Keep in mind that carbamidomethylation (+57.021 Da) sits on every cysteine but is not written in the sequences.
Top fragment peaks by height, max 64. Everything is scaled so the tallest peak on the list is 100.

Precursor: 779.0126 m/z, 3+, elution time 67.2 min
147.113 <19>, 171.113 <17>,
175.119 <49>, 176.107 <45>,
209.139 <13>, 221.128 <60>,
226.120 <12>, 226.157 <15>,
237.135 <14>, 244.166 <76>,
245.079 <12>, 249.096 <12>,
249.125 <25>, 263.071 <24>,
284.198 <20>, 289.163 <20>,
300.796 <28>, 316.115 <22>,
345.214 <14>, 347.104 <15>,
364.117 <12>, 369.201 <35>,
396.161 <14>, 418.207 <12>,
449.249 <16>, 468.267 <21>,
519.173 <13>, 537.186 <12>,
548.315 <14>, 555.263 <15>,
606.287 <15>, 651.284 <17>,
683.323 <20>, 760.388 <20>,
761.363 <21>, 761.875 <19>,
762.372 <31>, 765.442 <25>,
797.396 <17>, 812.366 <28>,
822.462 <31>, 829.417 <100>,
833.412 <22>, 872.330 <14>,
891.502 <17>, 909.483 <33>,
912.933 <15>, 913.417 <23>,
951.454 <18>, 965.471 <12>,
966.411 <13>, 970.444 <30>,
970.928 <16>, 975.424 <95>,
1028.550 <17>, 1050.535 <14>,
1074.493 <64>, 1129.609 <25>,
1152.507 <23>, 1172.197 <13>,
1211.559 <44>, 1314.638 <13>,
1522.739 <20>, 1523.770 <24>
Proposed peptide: FTM(ox)DCAAPTIHVYEQHENR
Reliability: 99%
Formula: C99H147N29O33S2
Monoisotopic mass: 2334.0158 Da
Error: +0.1 ppm
Matched intensity: 40%
Bonds covered: 14 of 18
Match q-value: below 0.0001
Protein match: ER membrane protein complex subunit 8 (Emc8, Q5FVL2)
Organism: Rattus norvegicus
Observed mass: 2334.016 Da
Order not shown by the fragments: F1-T2, C5-A6, P8-I10
Labelled peaks:
147.113 <19> ?, 171.113 <17> ?,
175.119 <49> y1, 176.107 <45> ?,
209.139 <13> ?, 221.128 <60> a2,
226.120 <12> ?, 226.157 <15> ?,
237.135 <14> ?, 244.166 <76> ?,
245.079 <12> ?, 249.096 <12> ?,
249.125 <25> b2, 263.071 <24> ?,
284.198 <20> ?, 289.163 <20> y2,
300.796 <28> ?, 316.115 <22> ?,
345.214 <14> ?, 347.104 <15> internal DCA,
364.117 <12> internal TM(ox)D, 369.201 <35> ?,
396.161 <14> b3, 418.207 <12> y3,
449.249 <16> internal PTIH, 468.267 <21> ?,
519.173 <13> ?, 537.186 <12> ?,
548.315 <14> ?, 555.263 <15> y4,
606.287 <15> y9++, 651.284 <17> ?,
683.323 <20> y5, 760.388 <20> ?,
761.363 <21> ?, 761.875 <19> y12++,
762.372 <31> y12++ 13C, 765.442 <25> ?,
797.396 <17> y13++, 812.366 <28> y6,
822.462 <31> ?, 829.417 <100> ?,
833.412 <22> ?, 872.330 <14> ?,
891.502 <17> ?, 909.483 <33> ?,
912.933 <15> y15++, 913.417 <23> ?,
951.454 <18> ?, 965.471 <12> ?,
966.411 <13> ?, 970.444 <30> y16++,
970.928 <16> ?, 975.424 <95> y7,
1028.550 <17> ?, 1050.535 <14> ?,
1074.493 <64> y8, 1129.609 <25> ?,
1152.507 <23> ?, 1172.197 <13> ?,
1211.559 <44> y9, 1314.638 <13> ?,
1522.739 <20> y12, 1523.770 <24> ?
Looks chimeric with: AEDITHNGIVYTPK (2+, m/z 779.40): y1 (147.113); y2 (244.166); b3 (316.115); y3 (345.214); y8 (891.502); b9 (951.454); y9 (1028.550); y10 (1129.609); b12 (1314.638)

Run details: The sample was sourced from Rattus norvegicus. Conditions of this sample: strain: Sprague-Dawley; material: liver; treatment: none (standard diet alone); dose: 0 mg/kg body weight; medium: standard diet; time: 12 weeks. The peptides come from proteins digested with trypsin. Run on Q Exactive, fragmented with HCD.